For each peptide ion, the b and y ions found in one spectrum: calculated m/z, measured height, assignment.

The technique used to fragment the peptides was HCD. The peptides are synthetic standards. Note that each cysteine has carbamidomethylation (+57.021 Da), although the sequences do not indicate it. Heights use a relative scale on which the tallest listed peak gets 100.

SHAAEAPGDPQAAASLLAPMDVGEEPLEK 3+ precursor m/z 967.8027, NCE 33
```
147.113/37 y1
225.098/6 b2
296.135/6 b3
486.292/41 y4
496.215/9 b5
531.236/11 b11 2+
566.755/41 b12 2+
567.252/66 b6
602.273/40 b13 2+
615.335/8 y5
622.297/9 y11 2+
637.792/16 b14 2+
681.308/17 b15 2+
744.377/13 y6
801.399/21 y7
829.910/7 b18 2+
836.353/34 b9
900.467/13 y8
1015.494/16 y9
1061.465/10 b11
1132.502/12 b12
1146.535/9 y10
1243.588/100 y11
1314.625/31 y12
1427.709/16 y13
```

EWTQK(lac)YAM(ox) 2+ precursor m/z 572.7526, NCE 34
```
166.053/100 y1
237.090/52 y2
316.129/8 b2
364.668/2 y5 2+
400.154/10 y3
417.177/2 b3
600.270/5 y4
728.328/5 y5
745.352/9 b5
```

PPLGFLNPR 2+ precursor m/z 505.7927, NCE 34
```
175.119/25 y1
195.113/6 b2
272.172/8 y2
308.197/4 b3
365.218/2 b4
386.215/5 y3
457.266/32 y8 2+
499.299/10 y4
646.367/9 y5
703.389/100 y6
739.414/2 b7
816.473/62 y7
913.525/82 y8
```

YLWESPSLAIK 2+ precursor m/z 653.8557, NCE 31
```
147.113/100 y1
260.197/15 y2
277.155/47 b2
314.705/3 y6 2+
331.234/19 y3
463.234/21 b3
515.782/5 y9 2+
531.350/3 y5
628.403/49 y6
715.435/81 y7
844.477/68 y8
1030.557/64 y9
1143.641/16 y10
```

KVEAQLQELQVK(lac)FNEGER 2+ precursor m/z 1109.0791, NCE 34
```
175.119/31 y1
228.171/8 b2
304.162/5 y2
357.213/22 b3
361.183/44 y3
428.250/14 b4
490.226/14 y4
556.309/20 b5
604.269/36 y5
669.393/31 b6
751.337/62 y6
797.452/14 b7
926.494/20 b8
951.453/100 y7
1039.578/16 b9
1050.521/74 y8
1167.637/15 b10
1178.580/83 y9
1266.705/16 b11
1291.664/90 y10
1420.707/93 y11
1548.765/93 y12
1661.849/72 y13
1789.908/28 y14
1860.945/22 y15
1989.988/9 y16
```

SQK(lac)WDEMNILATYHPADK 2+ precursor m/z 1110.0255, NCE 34
```
147.113/30 y1
216.098/30 b2
262.140/15 y2
333.177/9 y3
416.214/100 b3
430.230/98 y4
567.289/27 y5
730.352/11 y6
831.400/13 y7
846.363/7 b6
902.437/33 y8
1015.521/22 y9
1128.605/9 y10
1617.758/14 y14
```

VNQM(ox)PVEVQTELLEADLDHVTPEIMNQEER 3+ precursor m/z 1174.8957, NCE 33
```
175.119/50 y1
214.119/31 b2
342.177/68 b3
489.213/29 b4
561.263/18 y4
1145.526/100 y9
1241.592/28 y21 2+
1246.573/69 y10
1345.642/33 y11
1517.737/48 y26 2+
```

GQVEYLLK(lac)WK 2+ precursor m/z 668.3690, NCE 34
```
147.113/21 y1
186.087/100 b2
285.156/17 b3
333.192/34 y2
414.198/9 b4
533.308/45 y3
646.392/32 y4
759.476/27 y5
922.540/40 y6
1051.582/39 y7
1150.651/23 y8
```